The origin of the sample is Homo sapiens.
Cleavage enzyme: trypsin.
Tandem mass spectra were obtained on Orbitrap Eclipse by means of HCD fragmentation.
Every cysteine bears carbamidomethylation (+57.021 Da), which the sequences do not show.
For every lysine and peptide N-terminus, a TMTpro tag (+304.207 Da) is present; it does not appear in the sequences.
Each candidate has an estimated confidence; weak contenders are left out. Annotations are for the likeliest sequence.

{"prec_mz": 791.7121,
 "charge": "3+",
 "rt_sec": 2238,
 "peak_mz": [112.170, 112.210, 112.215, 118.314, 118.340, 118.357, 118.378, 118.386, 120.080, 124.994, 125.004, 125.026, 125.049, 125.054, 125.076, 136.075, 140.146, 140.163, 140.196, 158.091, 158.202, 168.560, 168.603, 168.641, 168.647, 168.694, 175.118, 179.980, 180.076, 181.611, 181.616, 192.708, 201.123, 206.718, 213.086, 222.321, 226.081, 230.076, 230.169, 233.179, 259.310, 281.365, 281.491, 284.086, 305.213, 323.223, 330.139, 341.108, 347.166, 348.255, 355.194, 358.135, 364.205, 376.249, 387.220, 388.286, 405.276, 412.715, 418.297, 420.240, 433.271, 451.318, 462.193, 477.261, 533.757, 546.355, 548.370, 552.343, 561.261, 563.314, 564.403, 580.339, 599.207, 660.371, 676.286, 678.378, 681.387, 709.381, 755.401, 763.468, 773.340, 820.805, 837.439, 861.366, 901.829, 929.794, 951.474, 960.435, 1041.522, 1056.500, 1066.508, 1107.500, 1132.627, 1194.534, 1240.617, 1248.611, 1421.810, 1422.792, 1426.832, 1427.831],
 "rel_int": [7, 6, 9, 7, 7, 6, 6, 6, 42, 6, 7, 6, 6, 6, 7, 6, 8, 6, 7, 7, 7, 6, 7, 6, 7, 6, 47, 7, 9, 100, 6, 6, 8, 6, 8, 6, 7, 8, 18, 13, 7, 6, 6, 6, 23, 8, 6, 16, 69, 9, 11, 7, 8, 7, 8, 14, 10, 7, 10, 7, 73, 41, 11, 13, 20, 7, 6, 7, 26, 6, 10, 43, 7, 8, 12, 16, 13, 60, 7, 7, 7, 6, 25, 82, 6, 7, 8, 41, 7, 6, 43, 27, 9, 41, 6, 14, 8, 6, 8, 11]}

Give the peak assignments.
175.118 y1 +R, 347.166 y3 +GD, 462.193 y4 +D, 561.261 y5 +V, 676.286 y6 +D, 861.366 y8 +GQ, 960.435 y9 +V, 1107.500 y10 +F, 1194.534 y11 +S, 433.271 b1 +Q, 580.339 b2 +F, 709.381 b3 +E, 837.439 b4 +Q, 951.474 b5 +N, 1066.508 b6 +D, 158.091 y1-NH3, 330.139 y3-NH3, 563.314 b2-NH3, 1248.611 b8-H2O, 405.276 a1, 552.343 a2, 681.387 a3, 201.123 LS internal, 230.076 ND internal, 358.135 QND internal, 120.080 immonium F, 305.213 cleaved tag

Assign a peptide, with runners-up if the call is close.
QFEQNDLSFVGQDVDGDR - 0.99

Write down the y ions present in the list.
y1, y3, y4, y5, y6, y8, y9, y10 and y11.